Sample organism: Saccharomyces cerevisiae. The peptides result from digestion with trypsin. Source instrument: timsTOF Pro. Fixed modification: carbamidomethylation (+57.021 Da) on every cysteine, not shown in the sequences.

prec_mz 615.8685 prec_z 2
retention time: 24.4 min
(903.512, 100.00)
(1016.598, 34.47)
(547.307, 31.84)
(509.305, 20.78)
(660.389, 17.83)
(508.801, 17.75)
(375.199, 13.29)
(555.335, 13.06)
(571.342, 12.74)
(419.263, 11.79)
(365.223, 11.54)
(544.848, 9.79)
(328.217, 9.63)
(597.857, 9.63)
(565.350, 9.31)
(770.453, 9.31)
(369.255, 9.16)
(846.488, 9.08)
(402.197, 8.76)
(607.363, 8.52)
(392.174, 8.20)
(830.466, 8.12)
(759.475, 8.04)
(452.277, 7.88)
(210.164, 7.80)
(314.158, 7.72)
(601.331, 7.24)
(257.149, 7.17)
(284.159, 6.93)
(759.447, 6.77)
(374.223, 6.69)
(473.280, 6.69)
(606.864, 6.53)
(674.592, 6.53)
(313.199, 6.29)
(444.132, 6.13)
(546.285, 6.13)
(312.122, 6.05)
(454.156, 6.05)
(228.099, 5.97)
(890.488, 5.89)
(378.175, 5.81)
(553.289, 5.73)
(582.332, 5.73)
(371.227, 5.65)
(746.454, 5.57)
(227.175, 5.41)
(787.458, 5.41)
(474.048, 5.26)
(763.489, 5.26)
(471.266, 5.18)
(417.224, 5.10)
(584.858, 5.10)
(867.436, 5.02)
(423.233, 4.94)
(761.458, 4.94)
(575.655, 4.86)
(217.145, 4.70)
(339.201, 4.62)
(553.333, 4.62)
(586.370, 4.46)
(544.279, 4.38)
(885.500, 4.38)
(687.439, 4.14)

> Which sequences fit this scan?
TLIGSVLEGLTK
Match probability: 99%

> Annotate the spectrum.
547.307 y5
660.389 y6
846.488 y8
903.512 y9
1016.598 y10
508.801 y10^2
565.350 y11^2
328.217 b3
571.342 b6
371.227 y7-H2O^2
885.500 y9-H2O
553.333 b6-H2O
606.864 prec-H2O^2
607.363 prec-NH3^2
227.175 internal-LI
509.305 y10^2+i

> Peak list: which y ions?
y5, y6, y8, y9, y10 and y11.